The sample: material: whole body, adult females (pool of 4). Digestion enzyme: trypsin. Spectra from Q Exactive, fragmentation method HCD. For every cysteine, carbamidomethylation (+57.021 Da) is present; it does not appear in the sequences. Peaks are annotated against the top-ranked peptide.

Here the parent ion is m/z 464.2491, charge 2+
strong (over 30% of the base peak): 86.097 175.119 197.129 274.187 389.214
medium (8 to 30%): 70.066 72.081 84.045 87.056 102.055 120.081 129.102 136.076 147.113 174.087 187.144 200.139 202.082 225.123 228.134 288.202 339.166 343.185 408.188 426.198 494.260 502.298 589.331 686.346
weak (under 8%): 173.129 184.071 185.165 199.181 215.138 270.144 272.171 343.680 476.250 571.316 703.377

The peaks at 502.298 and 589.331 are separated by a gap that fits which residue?
The difference is 87.033, which corresponds to serine (S), residue mass 87.032.

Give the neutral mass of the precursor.
M = (m/z − 1.00728) × 2 = 926.484 Da.

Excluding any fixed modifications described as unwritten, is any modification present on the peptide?
Yes. Present: cyclisation to pyroglutamate on the N-terminus.

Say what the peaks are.
175.119 → y1 +R
274.187 → y2 +V
389.214 → y3 +D
502.298 → y4 +I
589.331 → y5 +S
703.377 → y6 +N
225.123 → b2 +[Gln->pyro-Glu]-QL
339.166 → b3 +N
426.198 → b4 +S
571.316 → y5-H2O
686.346 → y6-NH3
343.185 → y6-H2O^2+
343.680 → y6-NH3^2+
408.188 → b4-H2O
84.045 → a1
197.129 → a2
174.087 → internal NS-CO
184.071 → internal NS-H2O
200.139 → internal LN-CO
202.082 → internal NS
228.134 → internal LN
72.081 → immonium V
86.097 → immonium L/I
87.056 → immonium N

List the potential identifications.
[Gln->pyro-Glu]-QLNSIDVR, probability 0.99